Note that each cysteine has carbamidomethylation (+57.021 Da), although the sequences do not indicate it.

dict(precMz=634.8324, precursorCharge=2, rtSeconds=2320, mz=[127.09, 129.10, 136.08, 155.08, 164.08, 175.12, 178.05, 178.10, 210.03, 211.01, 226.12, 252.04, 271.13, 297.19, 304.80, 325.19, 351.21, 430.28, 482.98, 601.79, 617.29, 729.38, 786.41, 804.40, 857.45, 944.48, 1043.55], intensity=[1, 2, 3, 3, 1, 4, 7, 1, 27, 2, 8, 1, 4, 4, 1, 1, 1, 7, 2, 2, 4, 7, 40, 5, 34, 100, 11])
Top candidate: GPAVSAGPSDAAIR (confidence 99%)
Molecular formula: C53H89N17O19
Monoisotopic mass: 1267.6521 Da
Precursor error: -1.4 ppm
Share of listed intensity explained: 75%
Bond coverage: 7 of 13
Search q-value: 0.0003
Source protein: SEC7 domain-containing protein (CHLRE_09g390319v5, A0A2K3DE29)
Position in protein: 1088-1101
Organism: Chlamydomonas reinhardtii
Order taken from the database: G1-P2, G7-D10, A11-I13
Matched peaks:
m/z 127.09: a2
m/z 155.08: b2
m/z 175.12: y1
m/z 226.12: b3
m/z 297.19: a4
m/z 325.19: b4
m/z 430.28: y4
m/z 786.41: y8
m/z 857.45: y9
m/z 944.48: y10
m/z 1043.55: y11

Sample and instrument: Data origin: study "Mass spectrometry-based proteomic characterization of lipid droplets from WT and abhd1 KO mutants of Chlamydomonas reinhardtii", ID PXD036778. Sample species: Chlamydomonas reinhardtii. Digestion: trypsin. Acquisition was done on Q Exactive HF.